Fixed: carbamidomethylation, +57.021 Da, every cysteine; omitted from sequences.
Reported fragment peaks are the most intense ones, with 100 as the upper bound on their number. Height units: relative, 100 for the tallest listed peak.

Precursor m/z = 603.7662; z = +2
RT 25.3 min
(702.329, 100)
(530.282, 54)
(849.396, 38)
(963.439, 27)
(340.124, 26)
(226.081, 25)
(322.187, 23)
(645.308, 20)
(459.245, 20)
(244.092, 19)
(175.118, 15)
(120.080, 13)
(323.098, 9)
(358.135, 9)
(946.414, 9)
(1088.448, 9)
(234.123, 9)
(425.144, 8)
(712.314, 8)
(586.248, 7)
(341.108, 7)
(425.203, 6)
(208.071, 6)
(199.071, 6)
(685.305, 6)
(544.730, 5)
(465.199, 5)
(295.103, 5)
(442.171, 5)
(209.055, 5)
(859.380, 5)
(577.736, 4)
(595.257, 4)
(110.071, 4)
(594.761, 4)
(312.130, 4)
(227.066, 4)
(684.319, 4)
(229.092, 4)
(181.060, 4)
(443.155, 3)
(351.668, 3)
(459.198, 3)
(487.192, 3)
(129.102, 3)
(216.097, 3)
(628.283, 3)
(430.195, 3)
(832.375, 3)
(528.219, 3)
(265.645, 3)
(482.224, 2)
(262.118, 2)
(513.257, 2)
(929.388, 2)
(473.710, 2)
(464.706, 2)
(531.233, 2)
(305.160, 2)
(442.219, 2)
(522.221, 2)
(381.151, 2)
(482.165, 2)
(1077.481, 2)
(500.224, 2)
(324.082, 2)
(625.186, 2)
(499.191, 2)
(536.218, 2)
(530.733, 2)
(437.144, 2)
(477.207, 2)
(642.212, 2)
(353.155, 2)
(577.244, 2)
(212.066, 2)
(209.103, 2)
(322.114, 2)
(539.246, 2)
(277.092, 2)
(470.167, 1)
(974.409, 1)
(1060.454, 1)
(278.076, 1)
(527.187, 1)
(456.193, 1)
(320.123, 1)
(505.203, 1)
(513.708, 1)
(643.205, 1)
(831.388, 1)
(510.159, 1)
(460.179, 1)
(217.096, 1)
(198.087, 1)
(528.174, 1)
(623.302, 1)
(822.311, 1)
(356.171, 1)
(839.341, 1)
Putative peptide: ENNFGDAHFR - 99%
Mods: none
Elemental formula: C52H71N17O17
Calculated monoisotopic mass: 1205.5214 Da
Explained intensity: 75%
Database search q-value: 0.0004
Protein: Porin (Fjoh_1779, A5FJ03)
Residues: 172-181
Taxon: Flavobacterium johnsoniae
Residues the ladder does not order: none
Peaks accounted for: 110.071 H immonium, 120.080 F immonium, 175.118 y1, 209.103 internal-AH, 216.097 a2, 226.081 b2-18, 227.066 b2-17, 229.092 internal-NN, 234.123 internal-NF-28, 244.092 b2, 262.118 internal-NF, 305.160 y2-17, 320.123 internal-FGD, 322.187 y2, 340.124 b3-18, 341.108 b3-17, 351.668 y6^2+, 356.171 internal-AHF, 358.135 b3, 381.151 internal-GDAH, 425.203 y7^2+, 442.219 y3-17, 459.245 y3, 473.710 y8-17^2+, 477.207 a4, 482.224 y8^2+, 487.192 b4-18, 505.203 b4, 513.257 y4-17, 530.282 y4, 530.733 y9-17^2+, 531.233 y9-17^2+ isotope, 539.246 y9^2+, 594.761 p-18^2+, 595.257 p-17^2+, 628.283 y5-17, 645.308 y5, 684.319 y6-18, 685.305 y6-17, 702.329 y6, 831.388 y7-18, 832.375 y7-17, 849.396 y7, 946.414 y8-17, 963.439 y8, 1060.454 y9-17, 1077.481 y9

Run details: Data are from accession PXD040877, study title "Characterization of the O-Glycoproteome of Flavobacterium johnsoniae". Source species: Flavobacterium johnsoniae UW101. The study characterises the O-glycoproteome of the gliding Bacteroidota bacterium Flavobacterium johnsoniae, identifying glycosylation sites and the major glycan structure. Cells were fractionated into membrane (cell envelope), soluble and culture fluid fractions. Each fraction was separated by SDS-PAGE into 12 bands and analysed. Protein cleavage by trypsin. MS/MS acquired on Orbitrap Fusion Lumos.